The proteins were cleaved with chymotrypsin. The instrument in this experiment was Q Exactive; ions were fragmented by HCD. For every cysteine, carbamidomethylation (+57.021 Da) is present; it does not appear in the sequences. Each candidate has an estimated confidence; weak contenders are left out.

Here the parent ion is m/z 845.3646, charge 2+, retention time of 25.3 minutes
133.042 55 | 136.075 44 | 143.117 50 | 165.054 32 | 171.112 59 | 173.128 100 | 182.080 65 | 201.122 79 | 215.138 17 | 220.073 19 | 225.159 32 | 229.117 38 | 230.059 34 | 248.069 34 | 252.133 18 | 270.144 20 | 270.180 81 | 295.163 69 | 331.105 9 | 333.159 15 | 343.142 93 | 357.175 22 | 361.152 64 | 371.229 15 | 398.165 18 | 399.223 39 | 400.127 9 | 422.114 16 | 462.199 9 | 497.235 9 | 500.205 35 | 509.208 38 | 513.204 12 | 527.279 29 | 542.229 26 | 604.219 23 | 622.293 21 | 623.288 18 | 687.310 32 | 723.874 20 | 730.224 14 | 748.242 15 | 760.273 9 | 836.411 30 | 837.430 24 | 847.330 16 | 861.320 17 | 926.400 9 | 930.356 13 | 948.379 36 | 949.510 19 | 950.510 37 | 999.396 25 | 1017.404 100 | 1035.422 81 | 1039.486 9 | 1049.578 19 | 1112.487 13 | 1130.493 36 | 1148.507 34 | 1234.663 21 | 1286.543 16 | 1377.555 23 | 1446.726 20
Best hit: GIVEQCCTSICSLY, firm
Modifications: only the fixed ones
Theoretical neutral mass: 1688.7208 Da
Precursor mass error: -3.6 ppm
Explained intensity: 53%
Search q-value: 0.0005
Specificity: one end was not made by the enzyme
Stretches of unproven order: G1-I2, C11-S12
What each peak is: b9-18 (1017.404) | int(SIC-18) (343.142) | b9 (1035.422) | b3 (270.180) | y2 (295.163) | y1 (182.080) | int(SIC) (361.152) | b2 (171.112) | immonium C(cam) (133.042) | a2 (143.117) | immonium Y (136.075) | b4 (399.223) | b8 (948.379) | b10-18 (1130.493) | b10 (1148.507) | b6 (687.310) | b5 (527.279) | y4 (542.229) | b12-18 (1377.555) | int(VEQ) (357.175) | int(CCT) (422.114) | b7 (847.330) | a4 (371.229) | int(CTSI) (462.199)